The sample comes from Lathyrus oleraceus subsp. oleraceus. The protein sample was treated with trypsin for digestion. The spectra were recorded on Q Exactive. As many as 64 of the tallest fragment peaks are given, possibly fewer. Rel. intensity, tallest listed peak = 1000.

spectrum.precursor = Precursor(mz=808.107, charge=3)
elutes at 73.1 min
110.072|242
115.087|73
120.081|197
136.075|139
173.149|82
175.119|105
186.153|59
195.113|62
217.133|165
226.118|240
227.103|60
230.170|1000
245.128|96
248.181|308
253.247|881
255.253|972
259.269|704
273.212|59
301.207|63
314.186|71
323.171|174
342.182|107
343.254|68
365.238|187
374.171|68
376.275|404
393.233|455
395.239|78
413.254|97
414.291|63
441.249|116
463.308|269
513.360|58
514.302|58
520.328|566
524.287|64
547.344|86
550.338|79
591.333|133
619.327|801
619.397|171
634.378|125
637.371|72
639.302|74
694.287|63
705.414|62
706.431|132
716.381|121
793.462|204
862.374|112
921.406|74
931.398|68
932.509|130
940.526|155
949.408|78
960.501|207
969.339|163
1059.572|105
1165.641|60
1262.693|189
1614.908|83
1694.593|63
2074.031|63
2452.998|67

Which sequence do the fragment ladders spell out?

The 3+ precursor at m/z 808.107 corresponds to a neutral mass of 2421.299 Da.

y series read C-terminus first; origin at water plus a proton (19.018):
y1 376.275: +357.257 = K(+229.16)
y2 463.308: +87.033 = S
y3 520.328: +57.020 = G
y4 619.397: +99.069 = V
y5 706.431: +87.034 = S
y6 793.462: +87.031 = S
y7 940.526: +147.064 = F
y9 1165.641: +225.115 = perhaps P + Q (order unknown)
y10 1262.693: +97.052 = P
Beyond the last y ion, up to the whole peptide (MH+): 1159.61 = a gap, not read here

b-ion series, N-terminus onward, starting at 1.007 (a proton):
b1 393.233: +392.226 = Y with the terminal +229.16
b3 619.327: +226.094 = perhaps E + P (order unknown)
b4 716.381: +97.054 = P
b6 960.501: +244.120 = perhaps F + P, or L/I + M (order unknown)
b7 1059.572: +99.071 = V

Joining the ladders at b 1059.572 and y 1262.693: 101.05 = T

What the steps support is [+229.1629]-Y<gap 226.094>P<gap 244.120>VTP<gap 225.115>FSSVGSK[+229.1629]; they leave the rest open.

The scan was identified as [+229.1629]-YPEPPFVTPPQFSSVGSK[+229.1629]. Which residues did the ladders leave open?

226.094 = PE (calculated 226.095)
244.120 = PF (calculated 244.121)
225.115 = PQ (calculated 225.111)
Whole peptide: calculated 2421.299 Da, measured 2421.299.

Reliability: 99%
Matched peaks:
imm F: 120.081
imm Y: 136.075
tag ion: 230.170
internal-PPQ: 323.171
internal-PPF: 342.182
a1+: 365.238
y1+: 376.275
b1+: 393.233
internal-PPFV: 441.249
y2+: 463.308
y3+: 520.328
a3+: 591.333
b3+: 619.327
y4+: 619.397
y5+: 706.431
b4+: 716.381
y6+: 793.462
a6+: 932.509
y7+: 940.526
b6+: 960.501
b7+: 1059.572
y9+: 1165.641
y10+: 1262.693